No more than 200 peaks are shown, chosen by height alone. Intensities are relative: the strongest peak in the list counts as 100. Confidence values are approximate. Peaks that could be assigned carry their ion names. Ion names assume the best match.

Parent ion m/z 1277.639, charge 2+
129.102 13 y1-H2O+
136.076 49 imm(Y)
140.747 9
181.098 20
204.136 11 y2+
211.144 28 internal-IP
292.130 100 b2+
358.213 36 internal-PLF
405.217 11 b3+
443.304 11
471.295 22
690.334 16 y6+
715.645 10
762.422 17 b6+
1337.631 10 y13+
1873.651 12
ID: YQIPLFIVENGFGAVDTLEEDGK
Match probability: 0.90
Other candidates: none close
Molecular formula: C117H176N26O38 | Matched intensity: 78% | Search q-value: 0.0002 | Protein: Aryl-phospho-beta-D-glucosidase BglA (bglA, P42973) | Protein's organism: Bacillus subtilis

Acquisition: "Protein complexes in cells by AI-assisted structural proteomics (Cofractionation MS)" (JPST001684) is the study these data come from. This one is from Bacillus subtilis subsp. subtilis str. 168. Sample details: strain: 168. Digest: trypsin. Which instrument? Q Exactive.